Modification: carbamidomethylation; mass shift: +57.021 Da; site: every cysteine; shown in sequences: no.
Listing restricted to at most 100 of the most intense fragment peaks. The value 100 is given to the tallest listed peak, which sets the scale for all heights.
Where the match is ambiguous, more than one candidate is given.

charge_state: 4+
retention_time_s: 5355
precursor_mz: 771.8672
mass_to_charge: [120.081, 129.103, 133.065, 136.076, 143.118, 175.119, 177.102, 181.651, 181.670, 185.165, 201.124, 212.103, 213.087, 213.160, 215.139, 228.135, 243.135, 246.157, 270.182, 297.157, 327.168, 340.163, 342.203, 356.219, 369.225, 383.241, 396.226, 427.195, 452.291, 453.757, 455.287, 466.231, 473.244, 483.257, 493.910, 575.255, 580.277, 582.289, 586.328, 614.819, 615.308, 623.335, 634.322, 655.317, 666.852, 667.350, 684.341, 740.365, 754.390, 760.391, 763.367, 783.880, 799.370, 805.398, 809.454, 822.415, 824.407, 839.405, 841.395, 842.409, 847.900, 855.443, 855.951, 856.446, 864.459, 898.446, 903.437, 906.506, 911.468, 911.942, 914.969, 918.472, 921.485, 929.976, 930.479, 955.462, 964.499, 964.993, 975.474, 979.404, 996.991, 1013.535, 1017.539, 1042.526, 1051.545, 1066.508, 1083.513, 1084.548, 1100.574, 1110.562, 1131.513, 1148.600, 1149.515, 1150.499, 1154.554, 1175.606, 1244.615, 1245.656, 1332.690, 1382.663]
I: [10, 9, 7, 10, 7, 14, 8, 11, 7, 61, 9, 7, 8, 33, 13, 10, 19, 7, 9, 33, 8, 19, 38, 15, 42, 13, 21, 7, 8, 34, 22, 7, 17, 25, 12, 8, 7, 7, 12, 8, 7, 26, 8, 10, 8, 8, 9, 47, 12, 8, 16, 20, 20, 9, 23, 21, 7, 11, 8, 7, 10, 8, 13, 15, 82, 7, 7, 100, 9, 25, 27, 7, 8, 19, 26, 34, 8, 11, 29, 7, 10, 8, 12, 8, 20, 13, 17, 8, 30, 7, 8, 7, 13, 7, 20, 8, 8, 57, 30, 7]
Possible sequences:
  GFDGATCGVNIGIGAQSPDIAQGVDTAHEAR, probability 0.99
Mods: only the fixed ones | Elemental formula: C128H202N40O47S | Theoretical neutral mass: 3083.4367 Da | Share of listed intensity explained: 22% | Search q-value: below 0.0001 | Protein: S-adenosylmethionine synthase (metK, P9WGV1) | Protein positions: 89-119 | Observed mass: 3083.440 Da | Residues the ladder does not order: G1-G4, A5-V9, G14-A15, T26-E29
Annotated peaks:
175.12: y(1) +R
246.16: y(2) +A
684.34: y(6)
799.37: y(7) +D
898.45: y(8) +V
955.46: y(9) +G
1083.51: y(10) +Q
1154.55: y(11) +A
634.32: y(12)++ +I
1382.66: y(13) +D
740.37: y(14)++ +P
493.91: y(14)+++
783.88: y(15)++ +S
847.90: y(16)++ +Q
911.94: y(18)++ +GA
996.99: y(20)++ +GI
1110.56: y(22)++ +NI
903.44: y(27)+++
979.40: b(10)
1149.52: b(12) +IG
1066.51: y(10)-NH3
839.41: y(16)-NH3++
177.10: a(2)
228.14: GIG internal
582.29: PDIAQG internal
120.08: Imm-F
Likely also present: VLELMPAQVSPNQPPETVHVK, charge 3, m/z 771.75; its peaks: b(2) 213.16, b(3) 342.20, y(3) 383.24, b(4) 455.29, b(5) 586.33, y(7) 809.45, y(8) 906.51, y(10) 1148.60, y(11) 1245.66, y(12) 1332.69

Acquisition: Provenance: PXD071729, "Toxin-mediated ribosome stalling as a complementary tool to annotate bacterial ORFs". The sample was sourced from Mycobacterium tuberculosis H37Rv. The sample was digested using trypsin. Source instrument: Orbitrap Eclipse.